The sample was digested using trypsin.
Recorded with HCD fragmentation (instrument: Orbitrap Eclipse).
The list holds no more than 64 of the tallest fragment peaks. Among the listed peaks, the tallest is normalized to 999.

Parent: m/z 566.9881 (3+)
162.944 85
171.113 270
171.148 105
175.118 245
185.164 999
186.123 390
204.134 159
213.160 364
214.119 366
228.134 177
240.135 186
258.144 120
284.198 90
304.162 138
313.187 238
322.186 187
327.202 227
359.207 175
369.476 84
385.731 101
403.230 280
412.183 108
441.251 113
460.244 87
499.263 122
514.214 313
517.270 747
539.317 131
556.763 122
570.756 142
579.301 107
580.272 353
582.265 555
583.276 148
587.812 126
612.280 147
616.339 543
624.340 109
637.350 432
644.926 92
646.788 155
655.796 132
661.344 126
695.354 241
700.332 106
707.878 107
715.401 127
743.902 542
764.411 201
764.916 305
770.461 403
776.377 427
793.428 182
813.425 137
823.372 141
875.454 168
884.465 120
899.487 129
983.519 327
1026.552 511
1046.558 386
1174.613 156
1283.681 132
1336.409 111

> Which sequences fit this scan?
IVNVVQFEPNKGAVGK, high

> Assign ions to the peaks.
185.164 = a2, 743.902 = y14^2+, 1026.552 = b9, 637.350 = y12^2+, 770.461 = y8, 186.123 = y2-H2O, 1046.558 = y10, 213.160 = b2, 313.187 = int. VNV, 327.202 = b3, 793.428 = y15^2+, 228.134 = int. GAV, 204.134 = y2, 1174.613 = y11, 899.487 = y9, 587.812 = y11^2+, 441.251 = y9-H2O^2+, 579.301 = y11-NH3^2+, 385.731 = y8^2+

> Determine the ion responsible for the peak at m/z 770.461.
Identity of m/z 770.461: y8 - the last 8 residues (PNKGAVGK), charge 1+.

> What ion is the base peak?
m/z 185.164 is labelled a2, which refers to the first 2 residues (IV), charge 1+, minus CO.

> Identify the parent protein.
Glycine--tRNA ligase (Gars1, A0A9J7JZ26), residues 487 to 502.

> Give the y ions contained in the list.
y2, y8, y9, y10, y11, y12, y14 and y15.